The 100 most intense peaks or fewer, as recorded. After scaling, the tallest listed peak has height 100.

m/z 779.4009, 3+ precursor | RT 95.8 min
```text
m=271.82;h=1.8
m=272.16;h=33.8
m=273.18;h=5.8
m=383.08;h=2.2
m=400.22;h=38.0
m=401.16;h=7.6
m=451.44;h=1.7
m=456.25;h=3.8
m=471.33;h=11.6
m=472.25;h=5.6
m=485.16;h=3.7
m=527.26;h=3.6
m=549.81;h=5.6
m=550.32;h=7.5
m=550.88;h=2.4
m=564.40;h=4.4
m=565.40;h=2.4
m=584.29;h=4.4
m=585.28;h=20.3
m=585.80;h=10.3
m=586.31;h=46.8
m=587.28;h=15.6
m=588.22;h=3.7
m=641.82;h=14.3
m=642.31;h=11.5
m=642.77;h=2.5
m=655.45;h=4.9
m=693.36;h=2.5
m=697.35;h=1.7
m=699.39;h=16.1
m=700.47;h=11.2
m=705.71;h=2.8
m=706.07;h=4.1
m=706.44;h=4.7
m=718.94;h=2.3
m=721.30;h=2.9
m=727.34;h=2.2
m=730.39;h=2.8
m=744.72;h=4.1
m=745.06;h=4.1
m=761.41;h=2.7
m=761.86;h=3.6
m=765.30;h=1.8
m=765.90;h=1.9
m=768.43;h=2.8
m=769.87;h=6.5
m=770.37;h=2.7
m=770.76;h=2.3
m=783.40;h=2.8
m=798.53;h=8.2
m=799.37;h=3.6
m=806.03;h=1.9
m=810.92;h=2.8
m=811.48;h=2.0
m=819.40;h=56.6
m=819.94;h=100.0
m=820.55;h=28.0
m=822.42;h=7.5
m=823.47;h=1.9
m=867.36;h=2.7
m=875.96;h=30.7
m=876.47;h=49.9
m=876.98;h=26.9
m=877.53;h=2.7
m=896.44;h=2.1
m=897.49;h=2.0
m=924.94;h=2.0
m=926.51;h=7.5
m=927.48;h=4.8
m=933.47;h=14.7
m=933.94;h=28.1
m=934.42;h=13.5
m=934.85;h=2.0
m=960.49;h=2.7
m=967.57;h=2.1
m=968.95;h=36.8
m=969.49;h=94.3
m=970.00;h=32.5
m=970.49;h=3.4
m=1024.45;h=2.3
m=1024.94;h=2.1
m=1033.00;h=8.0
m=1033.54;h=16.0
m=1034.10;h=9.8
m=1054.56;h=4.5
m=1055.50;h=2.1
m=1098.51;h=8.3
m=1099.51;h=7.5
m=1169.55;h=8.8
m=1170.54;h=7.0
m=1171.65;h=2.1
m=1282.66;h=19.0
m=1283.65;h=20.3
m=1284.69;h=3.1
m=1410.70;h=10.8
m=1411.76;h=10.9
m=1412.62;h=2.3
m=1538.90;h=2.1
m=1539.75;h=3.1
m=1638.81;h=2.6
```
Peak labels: 272.16 [y2] | 400.22 [y3] | 401.16 [y3 13C] | 471.33 [y4] | 564.40 [b2] | 584.29 [y10^2+] | 585.28 [b7^2+] | 586.31 [y5] | 587.28 [y5 13C] | 641.82 [b8^2+] | 693.36 [b3] | 699.39 [y6] | 769.87 [b10^2+] | 798.53 [y7] | 799.37 [y7 13C] | 819.40 [b11^2+] | 875.96 [b12^2+] | 926.51 [y8] | 933.94 [b13^2+] | 968.95 [b14^2+] | 969.49 [b5] | 1033.00 [b15^2+] | 1054.56 [y9] | 1055.50 [y9 13C] | 1098.51 [b6] | 1169.55 [b7] | 1170.54 [b7 13C] | 1282.66 [b8] | 1410.70 [b9] | 1411.76 [b9 13C] | 1538.90 [b10]
Sequences that fit: {"[TMTpro]-C[Carbamidomethyl]VEEFEALQQVLDAQPR": 0.99}
Modified residues: a TMTpro tag on the N-terminus and carbamidomethylation on C1; Formula: C95[13C]7H163N25[15N]2O33S; Cleavages seen: 13 of 16; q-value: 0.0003; Protein's organism: Streptomyces formicae; Order not shown by the fragments: C1-V2, E4-F5, P16-R17

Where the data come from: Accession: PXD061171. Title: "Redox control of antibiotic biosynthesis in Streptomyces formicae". The origin of the sample is Streptomyces formicae. Recorded for this sample: material: whole-cell biomass; medium: SFM agar; time: 5 days growth. The protease used was trypsin. Mass spectrometer: Orbitrap Eclipse. Fragmentation method: CID. Fragment tolerance: 0.5 m/z.